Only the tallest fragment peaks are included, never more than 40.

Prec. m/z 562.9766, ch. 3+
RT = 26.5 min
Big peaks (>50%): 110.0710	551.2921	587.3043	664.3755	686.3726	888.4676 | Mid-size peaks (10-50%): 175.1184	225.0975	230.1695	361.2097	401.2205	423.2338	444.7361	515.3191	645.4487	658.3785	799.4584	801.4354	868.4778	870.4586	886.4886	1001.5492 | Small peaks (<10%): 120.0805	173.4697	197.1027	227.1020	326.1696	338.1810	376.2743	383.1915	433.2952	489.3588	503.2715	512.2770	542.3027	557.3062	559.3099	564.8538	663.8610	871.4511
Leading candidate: [TMT6plex]-MPEVISHLQTFR, 0.99
Modifications: a TMT 6/10/11-plex tag on the N-terminus | Molecular formula: C73[13C]4H124N19[15N]O20S | Error: -2.7 ppm | Matched intensity: 91% | Backbone bonds with an ion: 9 of 11 | Protein's organism: Chaetomium thermophilum | Residues whose order the peaks leave open: P2-E3, T10-F11
Fragment annotation: [(110.07, "immonium H"), (120.08, "immonium F"), (175.12, "y1"), (197.10, "internal SH-CO"), (225.10, "internal SH"), (227.10, "internal PE"), (230.17, "whole tag"), (326.17, "internal PEV"), (338.18, "internal ISH"), (361.21, "b1"), (401.22, "y6(2+)"), (423.23, "y3"), (444.74, "y7(2+)"), (503.27, "b7-H2O(2+)"), (512.28, "b7(2+)"), (542.30, "y9-NH3(2+)"), (551.29, "y4"), (557.31, "precursor-NH3(3+)"), (559.31, "a3"), (587.30, "b3"), (658.38, "a4"), (663.86, "y11(2+)"), (664.38, "y5"), (686.37, "b4"), (799.46, "b5"), (801.44, "y6"), (868.48, "b6-H2O"), (870.46, "y7-H2O"), (886.49, "b6"), (888.47, "y7"), (1001.55, "y8")]

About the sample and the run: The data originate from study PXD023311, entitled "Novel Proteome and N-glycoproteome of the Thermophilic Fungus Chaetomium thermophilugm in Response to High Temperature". Material from Thermochaetoides thermophila was analysed. Sample details: strain: CGMCC 3.17990; material: mycelium; medium: CCM medium; time: 3 days growth; temperature: 30, 50 and 55 °C mixed in one TMT set; fraction: 7. Proteolysis: trypsin. Spectra were acquired by HCD fragmentation; the instrument was Q Exactive Plus.